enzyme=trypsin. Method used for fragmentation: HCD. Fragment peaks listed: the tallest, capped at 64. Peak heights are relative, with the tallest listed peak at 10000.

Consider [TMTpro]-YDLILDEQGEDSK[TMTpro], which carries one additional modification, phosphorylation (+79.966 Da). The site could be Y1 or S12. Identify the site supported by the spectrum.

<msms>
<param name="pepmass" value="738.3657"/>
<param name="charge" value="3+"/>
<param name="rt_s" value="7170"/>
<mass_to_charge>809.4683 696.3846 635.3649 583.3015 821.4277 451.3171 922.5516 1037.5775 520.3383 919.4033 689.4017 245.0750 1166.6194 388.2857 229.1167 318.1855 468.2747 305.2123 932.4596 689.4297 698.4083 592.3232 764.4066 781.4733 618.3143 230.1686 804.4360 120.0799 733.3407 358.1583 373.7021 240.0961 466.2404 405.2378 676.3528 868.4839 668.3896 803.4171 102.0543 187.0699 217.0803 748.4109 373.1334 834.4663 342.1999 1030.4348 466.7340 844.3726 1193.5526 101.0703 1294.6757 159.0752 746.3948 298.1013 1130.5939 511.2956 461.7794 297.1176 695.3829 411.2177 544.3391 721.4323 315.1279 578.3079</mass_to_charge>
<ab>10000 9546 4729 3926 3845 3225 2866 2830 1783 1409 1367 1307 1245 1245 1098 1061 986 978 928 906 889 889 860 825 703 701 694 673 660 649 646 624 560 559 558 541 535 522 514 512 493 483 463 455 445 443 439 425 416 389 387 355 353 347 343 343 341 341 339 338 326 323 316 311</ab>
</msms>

Checked against b2 at 583.3015, b3 at 696.3846 and b4 at 809.4683: S12 fits, no fit for Y1. The modification lies on S12, hence [TMTpro]-YDLILDEQGEDS[Phospho]K[TMTpro].

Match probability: 99%
Marked peaks:
ion	m/z
immonium Q	101.0703
immonium E	102.0543
internal-GE-28	159.0752
internal-GE	187.0699
internal-DE-28	217.0803
internal-DL	229.1167
internal-DE	245.0750
internal-EQG-18	297.1176
cleaved tag	305.2123
internal-EQG	315.1279
y3-98(2+)	318.1855
internal-DLI	342.1999
internal-LDE	358.1583
internal-DEQ	373.1334
y5-98(2+)	411.2177
y1	451.3171
b1	468.2747
y2-98	520.3383
b2	583.3015
y2	618.3143
y3-98	635.3649
a3	668.3896
b3	696.3846
y3	733.3407
y4-98	764.4066
a4	781.4733
b4	809.4683
y5-98	821.4277
y4-18	844.3726
y5	919.4033
b5	922.5516
y6-17	1030.4348
b6	1037.5775
b7	1166.6194
y8-98	1193.5526
b8	1294.6757